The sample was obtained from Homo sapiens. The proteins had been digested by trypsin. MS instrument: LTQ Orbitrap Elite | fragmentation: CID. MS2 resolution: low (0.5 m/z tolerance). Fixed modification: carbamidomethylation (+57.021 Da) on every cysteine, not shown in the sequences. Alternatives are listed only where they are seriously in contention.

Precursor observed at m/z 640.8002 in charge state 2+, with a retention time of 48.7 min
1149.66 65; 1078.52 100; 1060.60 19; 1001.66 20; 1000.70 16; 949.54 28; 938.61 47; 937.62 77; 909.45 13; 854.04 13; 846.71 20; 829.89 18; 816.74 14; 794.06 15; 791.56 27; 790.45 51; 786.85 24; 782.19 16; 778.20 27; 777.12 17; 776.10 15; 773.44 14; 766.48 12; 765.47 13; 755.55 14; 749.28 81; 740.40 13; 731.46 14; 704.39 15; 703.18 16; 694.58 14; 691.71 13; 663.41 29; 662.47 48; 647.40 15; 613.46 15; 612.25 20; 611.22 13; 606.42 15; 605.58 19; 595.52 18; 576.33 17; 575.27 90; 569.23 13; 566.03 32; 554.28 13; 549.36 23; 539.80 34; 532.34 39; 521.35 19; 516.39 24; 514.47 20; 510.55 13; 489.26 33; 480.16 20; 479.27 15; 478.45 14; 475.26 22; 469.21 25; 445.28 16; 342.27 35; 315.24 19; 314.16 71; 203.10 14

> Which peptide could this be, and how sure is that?
EIEDFDSLEAL - 99%

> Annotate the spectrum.
- 203.10: y2
- 445.28: y4
- 469.21: b4-H2O
- 532.34: y5
- 647.40: y6
- 731.46: b6-H2O
- 749.28: b6
- 909.45: y8
- 949.54: b8
- 1060.60: b9-H2O
- 1078.52: b9
- 1149.66: b10

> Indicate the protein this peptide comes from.
Ran GTPase-activating protein 1 (RANGAP1, P46060), residues 44 to 54.

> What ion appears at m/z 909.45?
m/z: 909.45 | Ion: y8 | Description: the last 8 residues (DFDSLEAL), charge 1+

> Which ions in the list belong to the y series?
y2, y4, y5, y6 and y8.